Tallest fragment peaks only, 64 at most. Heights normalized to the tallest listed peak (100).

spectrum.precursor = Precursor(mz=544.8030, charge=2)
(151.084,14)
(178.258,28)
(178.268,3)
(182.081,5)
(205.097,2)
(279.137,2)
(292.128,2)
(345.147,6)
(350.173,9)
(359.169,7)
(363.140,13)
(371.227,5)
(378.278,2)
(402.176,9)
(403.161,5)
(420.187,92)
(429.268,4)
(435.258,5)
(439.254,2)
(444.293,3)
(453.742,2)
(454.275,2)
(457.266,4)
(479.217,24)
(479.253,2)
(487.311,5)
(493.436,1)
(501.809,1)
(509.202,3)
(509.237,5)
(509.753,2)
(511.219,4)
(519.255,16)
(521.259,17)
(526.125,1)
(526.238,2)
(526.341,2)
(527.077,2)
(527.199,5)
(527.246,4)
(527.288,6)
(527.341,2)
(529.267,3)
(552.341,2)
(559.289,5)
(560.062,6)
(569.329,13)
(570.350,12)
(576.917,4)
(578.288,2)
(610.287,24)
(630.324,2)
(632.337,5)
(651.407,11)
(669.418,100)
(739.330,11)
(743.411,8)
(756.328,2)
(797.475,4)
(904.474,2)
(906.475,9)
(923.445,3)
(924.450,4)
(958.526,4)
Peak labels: y(1) +W 205.097, y(2) +S 292.128, y(3) +Q 420.187, y(4) +V 519.255, y(5) +L 632.337, b(4) 457.266, b(5) +L 570.350, b(6) +V 669.418, b(7) +Q 797.475, y(3)-H2O 402.176, y(3)-NH3 403.161, b(4)-H2O 439.254, b(5)-H2O 552.341, b(6)-H2O 651.407, a(4) 429.268
Candidates, best first:
1) IETILVQSW	99%
Mods: none | Matched intensity: 48% | Backbone bonds with an ion: 5 of 8 | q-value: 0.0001 | Protein: Nicotinamide phosphoribosyltransferase (NAMPT, P43490) | Residues: 148-156 | Observed mass: 1087.591 Da | Residues whose order the peaks leave open: I1-I4

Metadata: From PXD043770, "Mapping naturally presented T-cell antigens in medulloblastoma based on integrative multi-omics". Material from Homo sapiens was analysed. Sample details: material: brain tumor tissue; clinical group: medulloblastoma; extract: HLA class I immunoprecipitation (W6/32). The peptides were analyzed without enzymatic digestion. Fragmentation: CID; instrument: Orbitrap Fusion Lumos.